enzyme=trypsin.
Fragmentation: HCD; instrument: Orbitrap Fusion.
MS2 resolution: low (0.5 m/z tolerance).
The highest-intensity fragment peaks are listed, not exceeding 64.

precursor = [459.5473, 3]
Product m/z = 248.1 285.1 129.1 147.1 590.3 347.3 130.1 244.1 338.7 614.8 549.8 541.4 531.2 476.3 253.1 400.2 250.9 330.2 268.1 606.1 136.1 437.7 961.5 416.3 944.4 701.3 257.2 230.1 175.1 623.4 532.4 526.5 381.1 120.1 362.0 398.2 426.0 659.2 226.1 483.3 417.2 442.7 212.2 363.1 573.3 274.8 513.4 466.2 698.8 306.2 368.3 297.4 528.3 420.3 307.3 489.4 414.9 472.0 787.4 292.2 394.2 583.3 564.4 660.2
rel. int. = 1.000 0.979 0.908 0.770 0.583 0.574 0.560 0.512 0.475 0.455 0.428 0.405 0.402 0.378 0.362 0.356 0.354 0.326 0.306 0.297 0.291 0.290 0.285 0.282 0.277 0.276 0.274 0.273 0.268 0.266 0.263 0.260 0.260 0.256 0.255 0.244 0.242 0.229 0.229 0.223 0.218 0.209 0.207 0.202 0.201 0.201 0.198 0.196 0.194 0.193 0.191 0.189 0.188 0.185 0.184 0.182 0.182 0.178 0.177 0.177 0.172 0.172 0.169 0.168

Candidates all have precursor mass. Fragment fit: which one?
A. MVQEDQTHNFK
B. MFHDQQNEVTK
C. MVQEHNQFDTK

B

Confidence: secure
Annotated peaks: immonium F 120.1, y1-H2O 129.1, y1 147.1, y2-H2O 230.1, y2 248.1, b5(2+) 330.2, y3 347.3, b6(2+) 394.2, b3-H2O 398.2, b3 416.3, y4 476.3, b4 531.2, y9(2+) 549.8, y5-NH3 573.3, y5 590.3, y10(2+) 623.4, b5 659.2, y6-NH3 701.3, b6 787.4, y8-NH3 944.4, y8 961.5